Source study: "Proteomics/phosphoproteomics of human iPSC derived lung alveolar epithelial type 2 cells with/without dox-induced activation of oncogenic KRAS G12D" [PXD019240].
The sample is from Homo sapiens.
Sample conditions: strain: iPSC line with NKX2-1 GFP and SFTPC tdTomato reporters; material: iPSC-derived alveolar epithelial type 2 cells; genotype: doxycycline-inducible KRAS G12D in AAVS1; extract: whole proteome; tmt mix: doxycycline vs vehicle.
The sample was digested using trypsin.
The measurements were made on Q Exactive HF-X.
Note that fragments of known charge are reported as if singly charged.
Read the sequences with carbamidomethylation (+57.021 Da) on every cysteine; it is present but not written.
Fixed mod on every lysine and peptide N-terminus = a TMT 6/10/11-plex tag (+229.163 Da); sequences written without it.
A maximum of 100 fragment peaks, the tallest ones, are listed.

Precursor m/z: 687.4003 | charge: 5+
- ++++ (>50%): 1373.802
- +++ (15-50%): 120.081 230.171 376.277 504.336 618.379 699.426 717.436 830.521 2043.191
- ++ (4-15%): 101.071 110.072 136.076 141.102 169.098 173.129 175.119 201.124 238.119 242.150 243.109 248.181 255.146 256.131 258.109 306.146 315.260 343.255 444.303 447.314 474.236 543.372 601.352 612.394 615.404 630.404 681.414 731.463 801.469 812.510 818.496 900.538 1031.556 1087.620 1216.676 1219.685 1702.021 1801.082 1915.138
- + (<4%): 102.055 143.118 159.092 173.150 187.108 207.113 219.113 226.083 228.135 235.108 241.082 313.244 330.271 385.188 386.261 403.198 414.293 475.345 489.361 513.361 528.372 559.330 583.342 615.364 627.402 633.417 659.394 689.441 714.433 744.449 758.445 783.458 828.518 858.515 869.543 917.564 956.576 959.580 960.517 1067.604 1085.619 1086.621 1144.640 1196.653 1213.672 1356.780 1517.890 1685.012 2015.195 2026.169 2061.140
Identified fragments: 376.277: y1 +K | 447.314: y2 +A | 504.336: y3 +G | 618.379: y4 +N | 731.463: y5 +L | 818.496: y6 +S | 917.564: y7 +V | 343.255: b1 +L | 444.303: b2 +T | 543.372: b3 +V | 630.404: b4 +S | 717.436: b5 +S | 830.521: b6 +L | 1087.620: b8 +QE | 1702.021: b12 | 1801.082: b13 +V | 1915.138: b14 +N | 2043.191: b15 +Q | 601.352: y4-NH3 | 714.433: y5-NH3 | 801.469: y6-NH3 | 900.538: y7-NH3 | 559.330: y9-H2O^2 | 612.394: b4-H2O | 699.426: b5-H2O | 812.510: b6-H2O | 1213.672: b10-H2O | 2026.169: b15-NH3 | 315.260: a1 | 689.441: a5 | 2015.195: a15 | 141.102: internal PA-CO | 169.098: internal PA | 173.129: internal TV-CO | 187.108: internal VS | 201.124: internal TV | 207.113: internal SF-CO | 219.113: internal FA | 228.135: internal LN | 235.108: internal SF | 238.119: internal PAS-H2O | 242.150: internal LQ | 243.109: internal NQ | 256.131: internal PAS | 258.109: internal QE | 306.146: internal ASF | 403.198: internal PASF | 474.236: internal PASFA | 528.372: internal GLK | 615.404: internal SGLK | 101.071: immonium Q | 102.055: immonium E | 120.081: immonium F | 230.171: tag ion
Match: LTVSSLQESGLKVNQPASFAVSLNGAK
Reliability: 99%
Modifications: only the fixed ones
Molecular formula: C144[13C]12H261N36[15N]3O46
Error: +1.6 ppm
Share of listed intensity explained: 68%
Bond coverage: 18 of 26
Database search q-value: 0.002
Protein match: Filamin-A (FLNA, P21333)
Protein positions: 2335-2361